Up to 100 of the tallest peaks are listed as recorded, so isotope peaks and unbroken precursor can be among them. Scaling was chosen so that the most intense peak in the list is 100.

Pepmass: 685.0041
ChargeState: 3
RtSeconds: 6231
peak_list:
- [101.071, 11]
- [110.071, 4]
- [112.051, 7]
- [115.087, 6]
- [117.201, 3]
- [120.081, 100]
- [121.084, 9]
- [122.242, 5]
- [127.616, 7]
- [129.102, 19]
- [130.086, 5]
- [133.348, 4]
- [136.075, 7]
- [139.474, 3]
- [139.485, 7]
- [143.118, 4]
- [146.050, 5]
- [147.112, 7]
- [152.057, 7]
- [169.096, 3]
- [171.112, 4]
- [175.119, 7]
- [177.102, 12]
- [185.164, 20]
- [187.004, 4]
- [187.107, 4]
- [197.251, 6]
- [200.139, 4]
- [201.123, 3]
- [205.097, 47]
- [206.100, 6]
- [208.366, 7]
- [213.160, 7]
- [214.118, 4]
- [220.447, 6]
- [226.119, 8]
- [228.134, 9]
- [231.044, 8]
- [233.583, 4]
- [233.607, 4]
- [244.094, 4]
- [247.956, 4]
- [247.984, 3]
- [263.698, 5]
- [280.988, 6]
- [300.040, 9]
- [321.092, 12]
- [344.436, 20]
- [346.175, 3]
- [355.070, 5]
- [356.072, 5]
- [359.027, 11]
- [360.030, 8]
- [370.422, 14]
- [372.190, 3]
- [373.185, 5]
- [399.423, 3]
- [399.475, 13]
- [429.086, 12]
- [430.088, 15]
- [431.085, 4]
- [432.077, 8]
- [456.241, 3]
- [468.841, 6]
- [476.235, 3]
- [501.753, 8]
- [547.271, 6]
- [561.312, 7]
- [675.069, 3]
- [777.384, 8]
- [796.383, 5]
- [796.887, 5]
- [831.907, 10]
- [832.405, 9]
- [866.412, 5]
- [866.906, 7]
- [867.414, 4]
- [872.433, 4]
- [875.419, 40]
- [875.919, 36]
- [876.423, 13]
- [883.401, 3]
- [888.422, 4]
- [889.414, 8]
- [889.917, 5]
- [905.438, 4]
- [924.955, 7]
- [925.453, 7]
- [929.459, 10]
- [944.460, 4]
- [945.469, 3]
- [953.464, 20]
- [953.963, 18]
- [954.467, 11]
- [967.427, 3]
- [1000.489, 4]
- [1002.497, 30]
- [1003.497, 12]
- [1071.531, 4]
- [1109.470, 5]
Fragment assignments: -
Putative IDs: not identified
Measured neutral mass: 2051.990 Da

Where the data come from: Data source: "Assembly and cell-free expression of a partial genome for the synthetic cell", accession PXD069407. Recorded for this sample: material: cell-free expression reaction (PURE system); time: 16 h at 37 °C; extract: tryptic digest. Protein cleavage by trypsin. Instrument used: Q Exactive.